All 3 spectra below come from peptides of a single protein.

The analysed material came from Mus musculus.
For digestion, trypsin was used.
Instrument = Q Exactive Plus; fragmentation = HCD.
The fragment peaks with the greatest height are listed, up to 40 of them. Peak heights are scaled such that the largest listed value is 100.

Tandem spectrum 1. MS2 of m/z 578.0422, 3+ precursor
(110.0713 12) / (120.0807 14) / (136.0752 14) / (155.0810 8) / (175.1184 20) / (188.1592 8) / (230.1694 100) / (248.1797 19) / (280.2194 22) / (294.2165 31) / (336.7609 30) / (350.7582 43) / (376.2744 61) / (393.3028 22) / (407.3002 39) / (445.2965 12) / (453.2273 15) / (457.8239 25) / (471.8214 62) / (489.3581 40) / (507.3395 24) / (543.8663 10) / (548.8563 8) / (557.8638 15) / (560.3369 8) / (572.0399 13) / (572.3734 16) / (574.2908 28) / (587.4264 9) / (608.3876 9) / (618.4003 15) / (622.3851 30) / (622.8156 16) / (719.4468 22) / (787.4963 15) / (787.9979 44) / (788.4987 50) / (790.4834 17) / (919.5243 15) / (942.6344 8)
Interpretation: [TMT6plex]-K[TMT6plex]LLEATELK[TMT6plex] [99%]
Annotated peaks: 230.1694 tag ion; 294.2165 b1 2+; 350.7582 b2 2+; 376.2744 y1; 407.3002 b3 2+; 471.8214 b4 2+; 489.3581 y2; 507.3395 b5 2+; 548.8563 b6-H2O 2+; 557.8638 b6 2+; 572.0399 precursor-H2O 3+; 572.3734 precursor-H2O 3+ isotope; 587.4264 b1; 618.4003 y3; 622.3851 b7 2+; 719.4468 y4; 790.4834 y5; 919.5243 y6; 942.6344 b4

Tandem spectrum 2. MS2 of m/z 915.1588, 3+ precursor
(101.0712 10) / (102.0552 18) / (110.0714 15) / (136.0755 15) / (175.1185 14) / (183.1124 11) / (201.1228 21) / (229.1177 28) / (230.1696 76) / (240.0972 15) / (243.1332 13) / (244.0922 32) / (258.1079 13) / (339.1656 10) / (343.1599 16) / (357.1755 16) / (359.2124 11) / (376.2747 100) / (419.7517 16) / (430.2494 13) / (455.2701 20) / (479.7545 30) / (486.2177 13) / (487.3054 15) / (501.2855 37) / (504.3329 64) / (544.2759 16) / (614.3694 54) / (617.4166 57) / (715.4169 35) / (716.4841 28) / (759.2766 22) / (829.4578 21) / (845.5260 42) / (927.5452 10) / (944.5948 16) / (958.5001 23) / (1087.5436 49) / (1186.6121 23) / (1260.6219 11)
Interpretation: [TMT6plex]-EAALTNEEVGADLEQVEVLQK[TMT6plex] [99%]
Annotated peaks: 101.0712 Q immonium; 102.0552 E immonium; 201.1228 internal EV-CO; 229.1177 internal EV; 230.1696 tag ion; 240.0972 internal EQ-H2O; 243.1332 internal LE; 244.0922 internal NE; 258.1079 internal EQ; 339.1656 internal EQV-H2O; 343.1599 internal VGAD; 357.1755 internal EQV; 359.2124 b1; 376.2747 y1; 430.2494 b2; 486.2177 internal DLEQ; 487.3054 y2-NH3; 501.2855 b3; 504.3329 y2; 614.3694 b4; 617.4166 y3; 715.4169 b5; 716.4841 y4; 829.4578 b6; 845.5260 y5; 944.5948 y6; 958.5001 b7; 1087.5436 b8; 1186.6121 b9

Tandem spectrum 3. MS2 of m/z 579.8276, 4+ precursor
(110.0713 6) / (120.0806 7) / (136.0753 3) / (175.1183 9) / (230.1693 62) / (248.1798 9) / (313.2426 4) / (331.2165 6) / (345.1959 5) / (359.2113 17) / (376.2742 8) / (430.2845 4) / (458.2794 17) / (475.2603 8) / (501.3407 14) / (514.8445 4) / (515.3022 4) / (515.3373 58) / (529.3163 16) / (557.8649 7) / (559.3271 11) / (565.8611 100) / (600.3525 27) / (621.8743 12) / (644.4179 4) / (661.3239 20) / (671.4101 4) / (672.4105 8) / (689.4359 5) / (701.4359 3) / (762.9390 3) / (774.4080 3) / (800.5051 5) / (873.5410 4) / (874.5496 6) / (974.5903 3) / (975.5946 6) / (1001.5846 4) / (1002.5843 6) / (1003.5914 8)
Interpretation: [TMT6plex]-DLAALGDK[TMT6plex]VNSLGETAQR [99%]
Annotated peaks: 175.1183 y1; 230.1693 tag ion; 345.1959 b1; 430.2845 a2; 458.2794 b2; 475.2603 y4; 529.3163 b3; 600.3525 b4; 621.8743 b8 2+; 661.3239 y6; 671.4101 b9 2+; 762.9390 b11-H2O 2+; 774.4080 y7

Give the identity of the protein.
Spectrin alpha chain, non-erythrocytic 1 (Sptan1, P16546).